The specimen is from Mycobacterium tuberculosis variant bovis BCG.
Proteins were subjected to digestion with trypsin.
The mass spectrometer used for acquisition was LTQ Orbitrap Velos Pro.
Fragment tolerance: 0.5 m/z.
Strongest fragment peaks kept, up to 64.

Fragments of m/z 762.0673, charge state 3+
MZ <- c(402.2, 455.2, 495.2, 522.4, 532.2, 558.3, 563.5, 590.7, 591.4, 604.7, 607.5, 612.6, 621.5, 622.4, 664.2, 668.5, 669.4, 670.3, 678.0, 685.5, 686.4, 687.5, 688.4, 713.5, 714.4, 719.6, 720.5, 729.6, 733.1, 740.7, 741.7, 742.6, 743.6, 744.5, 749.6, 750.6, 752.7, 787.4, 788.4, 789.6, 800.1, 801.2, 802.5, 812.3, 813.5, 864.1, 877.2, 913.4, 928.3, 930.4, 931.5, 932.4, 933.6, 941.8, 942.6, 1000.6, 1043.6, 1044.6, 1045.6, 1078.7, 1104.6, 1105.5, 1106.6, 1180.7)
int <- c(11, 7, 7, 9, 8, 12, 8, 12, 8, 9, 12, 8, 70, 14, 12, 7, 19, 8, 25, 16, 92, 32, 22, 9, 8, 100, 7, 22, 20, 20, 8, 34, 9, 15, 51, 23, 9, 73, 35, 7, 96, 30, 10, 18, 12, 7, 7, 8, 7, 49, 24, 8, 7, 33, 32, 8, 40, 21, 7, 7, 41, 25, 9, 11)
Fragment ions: 402.2 y4; 558.3 y5; 686.4 y6; 930.4 y8; 1043.6 y9; 522.4 y9²⁺; 1180.7 y10; 590.7 y10²⁺; 749.6 y13²⁺; 877.2 y16²⁺; 532.2 b4; 787.4 b7; 1104.6 b10; 621.5 b11²⁺; 678.0 b12²⁺; 742.6 b13²⁺; 800.1 b14²⁺; 864.1 b15²⁺; 913.4 y8-NH3; 941.8 y17²⁺ or b16²⁺; 687.5 y6 iso1; 788.4 b7 iso1; 931.5 y8 iso1; 1044.6 y9 iso1; 1105.5 b10 iso1
Best candidate: RFVEVGVPGYHIEDQRPGTK
Match probability: 99%
PTMs: none | Chemical formula: C102H158N30O30 | Monoisotopic mass: 2283.1760 Da | Precursor error: +1.8 ppm | Share of listed intensity explained: 59% | Measured neutral mass: 2283.180 Da | Residues whose order the peaks leave open: R1-E4, V5-V7, P8-Y10, P17-K20